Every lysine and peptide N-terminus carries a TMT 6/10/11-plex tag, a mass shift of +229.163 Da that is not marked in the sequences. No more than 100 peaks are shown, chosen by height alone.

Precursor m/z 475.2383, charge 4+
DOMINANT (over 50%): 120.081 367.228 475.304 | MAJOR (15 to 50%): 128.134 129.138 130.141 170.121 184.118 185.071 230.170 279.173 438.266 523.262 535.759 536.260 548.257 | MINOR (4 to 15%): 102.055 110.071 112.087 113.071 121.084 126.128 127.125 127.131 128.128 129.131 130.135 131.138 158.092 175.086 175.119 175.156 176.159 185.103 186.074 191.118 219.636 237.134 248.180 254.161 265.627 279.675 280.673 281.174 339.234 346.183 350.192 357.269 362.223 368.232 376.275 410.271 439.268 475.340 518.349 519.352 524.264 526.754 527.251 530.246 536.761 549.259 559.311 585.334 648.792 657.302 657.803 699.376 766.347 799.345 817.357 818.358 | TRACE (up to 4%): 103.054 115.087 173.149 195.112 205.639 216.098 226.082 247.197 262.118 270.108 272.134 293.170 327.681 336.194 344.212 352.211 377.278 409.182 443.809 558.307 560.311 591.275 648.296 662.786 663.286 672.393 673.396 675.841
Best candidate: HAFNEPRPGDW(+15.99)GNR
Est. probability: 90%
Theoretical neutral mass: 1896.9182 Da; Protein match: 60S ribosomal protein L7, putative (PF3D7_0307200, O97250); Location: 232-245; Taxon: Plasmodium falciparum; Residues the ladder does not order: P6-R7, P8-D10, G12-N13
Labelled peaks: 120.081 imm. F | 367.228 b1 | 438.266 b2 | 230.170 tag ion | 535.759 y9++ | 548.257 y4 | 128.134 tag reporter | 184.118 b1++ | 536.260 y9++ M+1 | 130.141 tag reporter | 523.262 internal-PRPGD | 129.138 tag reporter | 530.246 y4-H2O | 254.161 internal-PR | 817.357 y7 | 127.131 tag reporter | 175.119 y1 | 129.131 tag reporter | 339.234 a1 | 657.302 y11++ | 526.754 y9-H2O++ | 128.128 tag reporter | 350.192 b4++ | 346.183 y3 | 131.138 tag reporter | 657.803 y11++ M+1 | 110.071 imm. H | 121.084 imm. F M+1 | 368.232 b1 M+1 | 126.128 tag reporter | 766.347 y13++ | 102.055 imm. E | 219.636 b2++ | 439.268 b2 M+1 | 585.334 b3 | 158.092 y1-NH3 | 410.271 a2 | 527.251 y9-H2O++ M+1 | 112.087 imm. R-NH3 | 549.259 y4 M+1 | 818.358 y7 M+1 | 799.345 y7-H2O | 127.125 tag reporter | 130.135 tag reporter | 524.264 internal-PRPGD M+1 | 536.761 y9++ M+2 | 699.376 b4 | 648.792 y11-NH3++ | 648.296 y11-H2O++ | 262.118 internal-FN | 591.275 y10-H2O++ | 409.182 y7++ | 293.170 b3++ | 272.134 y2-NH3 | 675.841 b10++ | 270.108 internal-PGD

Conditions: Sample origin: Plasmodium falciparum. Sample details: material: schizont-infected erythrocytes; genotype: PfAIP-2xFKBP-GFP with mCherry-FRB-BirA* ligase; extract: streptavidin enrichment of biotinylated proteins; method: TMT labelling, nanoLC-MS/MS Q Exactive Plus, positive DDA; mixed samples: rapalog-treated and untreated. Digested with trypsin.